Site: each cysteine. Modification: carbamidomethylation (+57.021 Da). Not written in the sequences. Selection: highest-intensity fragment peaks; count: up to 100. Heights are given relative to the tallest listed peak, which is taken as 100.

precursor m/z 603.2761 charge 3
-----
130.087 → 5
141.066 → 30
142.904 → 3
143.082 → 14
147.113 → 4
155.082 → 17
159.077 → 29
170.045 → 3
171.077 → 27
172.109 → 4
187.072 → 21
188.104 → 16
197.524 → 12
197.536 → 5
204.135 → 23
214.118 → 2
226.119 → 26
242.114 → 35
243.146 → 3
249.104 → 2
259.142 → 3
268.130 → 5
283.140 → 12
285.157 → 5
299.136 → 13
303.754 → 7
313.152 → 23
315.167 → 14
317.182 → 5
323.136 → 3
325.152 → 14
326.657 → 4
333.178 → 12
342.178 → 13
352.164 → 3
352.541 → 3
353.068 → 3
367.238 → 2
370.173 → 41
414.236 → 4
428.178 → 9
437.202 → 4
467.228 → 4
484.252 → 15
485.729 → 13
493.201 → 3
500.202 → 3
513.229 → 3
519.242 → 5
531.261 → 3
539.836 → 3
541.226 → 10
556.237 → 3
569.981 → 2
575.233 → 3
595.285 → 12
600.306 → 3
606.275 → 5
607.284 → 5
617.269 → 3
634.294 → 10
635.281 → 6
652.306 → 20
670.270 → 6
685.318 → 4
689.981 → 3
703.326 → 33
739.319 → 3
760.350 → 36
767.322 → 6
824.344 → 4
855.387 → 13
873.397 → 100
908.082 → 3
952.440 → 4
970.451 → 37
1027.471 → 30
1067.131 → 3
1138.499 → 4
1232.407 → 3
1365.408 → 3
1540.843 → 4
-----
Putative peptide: GPSGP[+15.9949]QGPSGPP[+15.9949]GP[+15.9949]AGEEGK
Conf.: uncertain
Runners-up: GPSGPQGP[+15.9949]SGPP[+15.9949]GP[+15.9949]AGEEGK - outside chance
The site of the modification is ambiguous.
Interpreted peaks, assuming the first:
130.087,y1-NH3
143.082,int GP[+15.9949]-CO
147.113,y1
155.082,b2
159.077,int GE-CO
171.077,int GP[+15.9949]
187.072,int GE
204.135,y2
214.118,a3
242.114,b3
268.130,int GPP[+15.9949]
283.140,int QGP
299.136,b4
315.167,y3-H2O
325.152,int GPP[+15.9949]G
333.178,y3
352.164,y7(2+)
370.173,int QGPS
437.202,y9(2+)
485.729,y10(2+)
500.202,int P[+15.9949]AGEE
519.242,y5
541.226,int P[+15.9949]GP[+15.9949]AGE
685.318,y7-H2O
703.326,y7
760.350,y8
855.387,y9-H2O
873.397,y9
952.440,y10-H2O
970.451,y10
1027.471,y11

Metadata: The material is from Equus caballus. Recorded for this sample: material: dental pulp of cheek tooth; extract: guanidine hydrochloride extract. The enzyme used for digestion was trypsin. Spectra from Q Exactive HF.